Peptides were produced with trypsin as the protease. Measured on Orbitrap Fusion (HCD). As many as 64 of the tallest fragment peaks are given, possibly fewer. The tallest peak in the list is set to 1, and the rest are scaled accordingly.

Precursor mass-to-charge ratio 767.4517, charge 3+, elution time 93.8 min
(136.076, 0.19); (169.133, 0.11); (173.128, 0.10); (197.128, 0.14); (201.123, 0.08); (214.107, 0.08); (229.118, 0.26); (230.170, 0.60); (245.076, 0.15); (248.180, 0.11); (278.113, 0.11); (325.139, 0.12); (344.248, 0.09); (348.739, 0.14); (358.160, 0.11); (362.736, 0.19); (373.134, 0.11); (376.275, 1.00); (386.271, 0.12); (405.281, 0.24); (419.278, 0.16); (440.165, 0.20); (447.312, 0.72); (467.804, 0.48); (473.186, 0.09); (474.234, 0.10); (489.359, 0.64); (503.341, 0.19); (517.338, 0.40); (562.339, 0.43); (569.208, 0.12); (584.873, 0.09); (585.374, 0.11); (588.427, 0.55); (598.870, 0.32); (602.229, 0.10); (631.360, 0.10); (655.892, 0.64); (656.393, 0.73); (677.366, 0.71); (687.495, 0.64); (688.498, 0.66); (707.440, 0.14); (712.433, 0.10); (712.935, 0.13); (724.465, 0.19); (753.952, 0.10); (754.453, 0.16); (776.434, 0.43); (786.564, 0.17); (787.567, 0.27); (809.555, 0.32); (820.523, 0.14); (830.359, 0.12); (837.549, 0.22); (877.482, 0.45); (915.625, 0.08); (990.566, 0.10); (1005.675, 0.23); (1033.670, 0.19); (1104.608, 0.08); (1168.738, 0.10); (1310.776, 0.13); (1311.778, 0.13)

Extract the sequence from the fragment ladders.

Precursor at m/z 767.4517 and 3+, hence neutral mass 2299.333 Da.

y ions: C-terminus first, starting mass water plus a proton (19.018):
y1 376.275: +357.257 = K(+229.16)
y2 447.312: +71.037 = A
y3 562.339: +115.027 = D
y4 677.366: +115.027 = D
y5 776.434: +99.068 = V
y6 877.482: +101.048 = T
y7 990.566: +113.084 = L/I
y8 1104.608: +114.042 = N
MH+ exceeds the last y ion by 1195.73, corresponding to a gap of unknown composition

From the N-terminus, the b series, with one proton (1.007) as its origin:
b1 386.271: +385.264 = R with the terminal +229.16
b? 724.465: +338.194 = a gap of unknown composition
b? 837.549: +113.084 = L/I
b? 1033.670: +196.121 = a gap consistent with P + V
b? 1310.776: +277.106 = a gap consistent with N + Y

Given the precursor mass, the b ion at 1033.670 and the y ion at 1104.608 break bonds that are 163.07 apart: Y

From these steps alone: [TMT6plex]-R[338.194 Da]L[196.121 Da]YNLTVDDAK[TMT6plex]. L stands for leucine or isoleucine, which have the same mass.

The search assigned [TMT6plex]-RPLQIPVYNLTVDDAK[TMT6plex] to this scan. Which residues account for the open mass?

PLQ weighs 338.195, for the gap of 338.194.
PV weighs 196.121, for the gap of 196.121.
The whole peptide comes to 2299.331 Da, against 2299.333 measured.

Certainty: very strong, 99%
Assigned peaks: immonium Y = 136.08 | internal PV-CO = 169.13 | internal TV-CO = 173.13 | internal PV = 197.13 | internal TV = 201.12 | cleaved tag = 230.17 | internal YN = 278.11 | b(4)++ = 362.74 | y(1) = 376.28 | b(1) = 386.27 | b(5)++ = 419.28 | y(2) = 447.31 | b(6)++ = 467.80 | internal PVYN = 474.23 | b(7)++ = 517.34 | y(3) = 562.34 | b(8)++ = 598.87 | b(9)++ = 655.89 | b(9)++ 13C = 656.39 | y(4) = 677.37 | b(4)-NH3 = 707.44 | b(10)++ = 712.43 | b(10)++ 13C = 712.94 | b(4) = 724.47 | b(11)-H2O++ = 753.95 | b(11)-H2O++ 13C = 754.45 | y(5) = 776.43 | a(5) = 809.56 | b(5)-NH3 = 820.52 | b(5) = 837.55 | y(6) = 877.48 | y(7) = 990.57 | a(7) = 1005.68 | b(7) = 1033.67 | y(8) = 1104.61 | b(9) = 1310.78 | b(9) 13C = 1311.78